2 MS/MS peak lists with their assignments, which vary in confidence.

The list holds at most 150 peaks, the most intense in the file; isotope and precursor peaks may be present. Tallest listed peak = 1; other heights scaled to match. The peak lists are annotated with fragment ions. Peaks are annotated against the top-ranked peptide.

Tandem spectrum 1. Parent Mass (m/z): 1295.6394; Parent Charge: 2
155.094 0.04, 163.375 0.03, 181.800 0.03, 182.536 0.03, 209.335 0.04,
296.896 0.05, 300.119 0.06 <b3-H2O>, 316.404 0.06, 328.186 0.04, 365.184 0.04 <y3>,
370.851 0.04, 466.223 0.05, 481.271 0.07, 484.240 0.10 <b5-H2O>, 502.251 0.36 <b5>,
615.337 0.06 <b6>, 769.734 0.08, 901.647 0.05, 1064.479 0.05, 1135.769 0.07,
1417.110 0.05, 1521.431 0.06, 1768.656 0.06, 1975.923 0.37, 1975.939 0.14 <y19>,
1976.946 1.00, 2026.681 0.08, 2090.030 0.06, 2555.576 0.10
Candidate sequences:
#1 TDTIAIPNGVITSSSGYITNGYMSK, low, 60%
Measured neutral mass: 2589.264 Da

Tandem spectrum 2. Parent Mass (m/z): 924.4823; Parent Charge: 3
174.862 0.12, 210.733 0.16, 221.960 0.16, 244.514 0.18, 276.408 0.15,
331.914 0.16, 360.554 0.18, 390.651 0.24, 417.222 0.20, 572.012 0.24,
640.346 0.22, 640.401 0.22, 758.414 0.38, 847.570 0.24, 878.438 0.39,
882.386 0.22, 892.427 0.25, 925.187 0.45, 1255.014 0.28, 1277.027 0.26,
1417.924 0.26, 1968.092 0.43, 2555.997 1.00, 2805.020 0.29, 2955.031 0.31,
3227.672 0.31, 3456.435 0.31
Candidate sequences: unknown
Measured neutral mass: 2770.425 Da

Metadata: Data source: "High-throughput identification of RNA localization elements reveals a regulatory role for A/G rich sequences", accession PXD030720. The biological source of the sample is Mus musculus. The digesting enzyme was trypsin. Tandem mass spectra were obtained on Q Exactive HF. Note that fragments of known charge are reported as if singly charged.